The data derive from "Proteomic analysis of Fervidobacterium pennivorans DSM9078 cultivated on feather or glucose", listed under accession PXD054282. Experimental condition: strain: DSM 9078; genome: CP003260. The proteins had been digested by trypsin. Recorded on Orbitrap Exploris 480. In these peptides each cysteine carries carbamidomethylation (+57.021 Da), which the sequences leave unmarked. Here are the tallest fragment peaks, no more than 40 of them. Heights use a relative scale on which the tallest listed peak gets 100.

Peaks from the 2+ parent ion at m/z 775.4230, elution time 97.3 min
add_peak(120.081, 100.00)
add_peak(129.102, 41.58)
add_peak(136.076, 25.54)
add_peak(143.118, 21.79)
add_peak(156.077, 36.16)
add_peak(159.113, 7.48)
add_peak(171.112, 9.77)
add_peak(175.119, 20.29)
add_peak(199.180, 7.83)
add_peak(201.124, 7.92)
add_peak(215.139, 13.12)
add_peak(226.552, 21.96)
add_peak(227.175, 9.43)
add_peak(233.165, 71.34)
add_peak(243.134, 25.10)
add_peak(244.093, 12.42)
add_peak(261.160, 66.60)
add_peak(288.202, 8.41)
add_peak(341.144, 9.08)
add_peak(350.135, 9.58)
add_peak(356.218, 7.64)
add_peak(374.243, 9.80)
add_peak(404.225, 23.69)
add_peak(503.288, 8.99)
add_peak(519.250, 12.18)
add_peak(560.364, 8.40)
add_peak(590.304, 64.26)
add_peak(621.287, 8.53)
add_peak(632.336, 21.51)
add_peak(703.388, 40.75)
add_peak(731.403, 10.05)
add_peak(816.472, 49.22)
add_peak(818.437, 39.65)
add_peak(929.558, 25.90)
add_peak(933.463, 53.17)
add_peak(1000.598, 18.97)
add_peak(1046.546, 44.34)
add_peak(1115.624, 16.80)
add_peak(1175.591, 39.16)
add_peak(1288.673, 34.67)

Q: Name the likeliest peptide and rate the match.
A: LSSFDALIIPGGFGR
How sure: 0.99

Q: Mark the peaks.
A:
120.081 immonium F
175.119 y1
201.124 b2
350.135 int(SFD)
590.304 y6
621.287 b6
703.388 y7
816.472 y8
929.558 y9
1000.598 y10
1115.624 y11
Likely co-fragmented peptide: FLLELDSVLDTQR/2 at m/z 774.92, with b2 261.160, b3 374.243, y3 404.225, b4 503.288, y4 519.250, y5 632.336, y6 731.403, y7 818.437, y8 933.463, y9 1046.546, y10 1175.591, y11 1288.673